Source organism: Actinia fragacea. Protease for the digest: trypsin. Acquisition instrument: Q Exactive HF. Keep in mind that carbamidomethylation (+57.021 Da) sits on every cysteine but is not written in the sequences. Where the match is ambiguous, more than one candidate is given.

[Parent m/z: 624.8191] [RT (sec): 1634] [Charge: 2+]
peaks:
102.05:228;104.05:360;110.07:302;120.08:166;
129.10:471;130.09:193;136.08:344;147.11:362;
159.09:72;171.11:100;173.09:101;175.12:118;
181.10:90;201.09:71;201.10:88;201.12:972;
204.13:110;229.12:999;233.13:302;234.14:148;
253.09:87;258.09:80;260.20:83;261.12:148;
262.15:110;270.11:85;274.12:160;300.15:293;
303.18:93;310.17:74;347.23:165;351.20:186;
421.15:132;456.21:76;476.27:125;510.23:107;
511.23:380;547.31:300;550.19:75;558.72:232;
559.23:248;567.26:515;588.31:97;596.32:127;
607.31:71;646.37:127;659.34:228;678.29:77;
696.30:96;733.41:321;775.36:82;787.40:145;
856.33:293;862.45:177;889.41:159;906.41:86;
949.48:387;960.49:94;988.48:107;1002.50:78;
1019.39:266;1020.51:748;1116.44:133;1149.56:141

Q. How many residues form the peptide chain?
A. Residue count: 12.

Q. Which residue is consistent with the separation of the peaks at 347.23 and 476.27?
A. The gap is 129.04, which matches glutamate (E), residue mass 129.04.

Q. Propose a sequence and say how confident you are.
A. VEASESVAELSK
Conf.: 99%
Not ruled out: n/a

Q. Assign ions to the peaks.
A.
  102.05 Imm-E
  129.10 y1-H2O
  130.09 y1-NH3
  147.11 y1
  171.11 internal VA
  173.09 internal EA-CO
  201.09 internal EA
  201.12 a2
  229.12 b2
  234.14 y2
  300.15 b3
  347.23 y3
  476.27 y4
  547.31 y5
  646.37 y6
  733.41 y7
  862.45 y8
  949.48 y9
  1002.50 y10-H2O
  1020.51 y10
  1149.56 y11